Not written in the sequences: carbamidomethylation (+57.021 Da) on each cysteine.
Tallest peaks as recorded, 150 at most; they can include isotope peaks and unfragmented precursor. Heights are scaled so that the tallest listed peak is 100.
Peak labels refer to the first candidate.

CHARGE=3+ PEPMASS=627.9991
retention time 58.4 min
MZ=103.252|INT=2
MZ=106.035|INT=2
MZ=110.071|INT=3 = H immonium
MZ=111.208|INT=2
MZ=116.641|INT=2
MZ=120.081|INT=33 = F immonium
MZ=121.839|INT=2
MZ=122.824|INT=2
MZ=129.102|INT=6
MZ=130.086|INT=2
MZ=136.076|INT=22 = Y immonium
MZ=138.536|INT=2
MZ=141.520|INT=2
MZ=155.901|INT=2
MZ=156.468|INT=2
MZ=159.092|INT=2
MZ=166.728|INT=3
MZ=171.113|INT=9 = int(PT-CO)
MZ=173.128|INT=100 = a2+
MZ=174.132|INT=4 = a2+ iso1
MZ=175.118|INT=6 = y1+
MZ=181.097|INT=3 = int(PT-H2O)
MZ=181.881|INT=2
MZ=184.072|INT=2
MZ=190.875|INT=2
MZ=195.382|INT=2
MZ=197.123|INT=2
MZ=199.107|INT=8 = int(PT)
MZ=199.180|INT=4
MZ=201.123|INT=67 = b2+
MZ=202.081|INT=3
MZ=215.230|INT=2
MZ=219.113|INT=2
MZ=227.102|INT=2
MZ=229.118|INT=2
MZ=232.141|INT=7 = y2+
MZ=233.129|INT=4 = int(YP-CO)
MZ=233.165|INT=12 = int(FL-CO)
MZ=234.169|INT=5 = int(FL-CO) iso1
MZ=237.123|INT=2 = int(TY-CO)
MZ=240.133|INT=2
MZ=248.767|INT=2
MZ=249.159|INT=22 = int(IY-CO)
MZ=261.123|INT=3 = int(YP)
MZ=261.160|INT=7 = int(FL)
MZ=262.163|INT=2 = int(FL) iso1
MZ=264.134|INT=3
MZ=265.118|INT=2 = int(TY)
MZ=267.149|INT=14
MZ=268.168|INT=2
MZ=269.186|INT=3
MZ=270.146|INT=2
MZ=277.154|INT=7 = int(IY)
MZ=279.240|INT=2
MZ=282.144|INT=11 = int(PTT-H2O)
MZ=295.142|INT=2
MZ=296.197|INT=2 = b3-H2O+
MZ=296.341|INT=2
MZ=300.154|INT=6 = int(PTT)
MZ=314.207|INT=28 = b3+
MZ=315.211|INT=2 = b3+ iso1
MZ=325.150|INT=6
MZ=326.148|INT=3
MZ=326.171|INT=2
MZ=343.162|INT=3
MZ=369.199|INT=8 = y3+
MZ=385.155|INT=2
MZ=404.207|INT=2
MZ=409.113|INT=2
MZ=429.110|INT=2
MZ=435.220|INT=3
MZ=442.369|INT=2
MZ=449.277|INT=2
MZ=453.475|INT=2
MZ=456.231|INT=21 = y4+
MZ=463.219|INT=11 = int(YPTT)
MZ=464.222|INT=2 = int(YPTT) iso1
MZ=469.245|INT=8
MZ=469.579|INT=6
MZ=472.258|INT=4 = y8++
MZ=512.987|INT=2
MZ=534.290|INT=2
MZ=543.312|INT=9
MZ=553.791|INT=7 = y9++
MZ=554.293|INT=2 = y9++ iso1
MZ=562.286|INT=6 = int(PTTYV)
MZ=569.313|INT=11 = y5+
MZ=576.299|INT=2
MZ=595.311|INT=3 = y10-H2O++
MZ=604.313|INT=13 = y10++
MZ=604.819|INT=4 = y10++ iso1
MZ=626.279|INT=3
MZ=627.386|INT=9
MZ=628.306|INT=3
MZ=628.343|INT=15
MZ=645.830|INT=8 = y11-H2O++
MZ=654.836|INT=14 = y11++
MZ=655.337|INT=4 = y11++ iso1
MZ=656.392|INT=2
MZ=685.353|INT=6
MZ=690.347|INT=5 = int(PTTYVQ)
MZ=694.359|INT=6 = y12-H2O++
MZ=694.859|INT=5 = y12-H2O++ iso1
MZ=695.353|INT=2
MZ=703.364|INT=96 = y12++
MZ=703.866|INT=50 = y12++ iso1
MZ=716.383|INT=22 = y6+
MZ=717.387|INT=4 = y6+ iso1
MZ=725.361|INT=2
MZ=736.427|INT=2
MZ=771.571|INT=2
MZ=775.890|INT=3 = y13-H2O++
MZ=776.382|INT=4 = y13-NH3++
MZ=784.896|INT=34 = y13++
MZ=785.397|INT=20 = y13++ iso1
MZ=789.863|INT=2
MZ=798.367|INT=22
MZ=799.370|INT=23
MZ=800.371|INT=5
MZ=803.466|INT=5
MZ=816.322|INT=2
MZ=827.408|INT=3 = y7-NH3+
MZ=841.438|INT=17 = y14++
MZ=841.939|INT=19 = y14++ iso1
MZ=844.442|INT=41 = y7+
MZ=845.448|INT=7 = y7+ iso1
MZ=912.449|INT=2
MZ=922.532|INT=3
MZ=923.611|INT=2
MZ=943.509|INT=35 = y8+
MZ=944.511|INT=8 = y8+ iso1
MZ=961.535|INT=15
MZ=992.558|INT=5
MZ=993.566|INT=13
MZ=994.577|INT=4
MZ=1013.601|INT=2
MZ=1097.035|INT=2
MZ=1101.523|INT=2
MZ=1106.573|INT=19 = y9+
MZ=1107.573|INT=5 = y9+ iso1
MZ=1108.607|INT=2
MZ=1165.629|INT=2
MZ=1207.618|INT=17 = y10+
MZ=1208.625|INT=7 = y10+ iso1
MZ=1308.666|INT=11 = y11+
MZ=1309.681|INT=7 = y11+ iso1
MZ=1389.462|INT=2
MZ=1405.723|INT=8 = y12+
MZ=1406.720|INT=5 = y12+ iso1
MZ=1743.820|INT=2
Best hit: SIIYPTTYVQFLSHGR
Estimated confidence: very high
Other possibilities: none found
Monoisotopic mass: 1880.9785 Da | Error: -1.6 ppm | Intensity explained: 75% | Cleavages seen: 14 of 15 | Protein: Myeloid-associated differentiation marker (MYADM, Q96S97) | Position in protein: 117-132 | Precursor neutral mass: 1880.975 Da

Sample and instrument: Sample organism: Homo sapiens. Conditions of this sample: clinical group: histologically normal; time: adult; material: lung; extract: SDS-PAGE gel protein fractionation; method: gel fractionation, LTQ Orbitrap Velos; fraction: 25. Ions fragmented via HCD.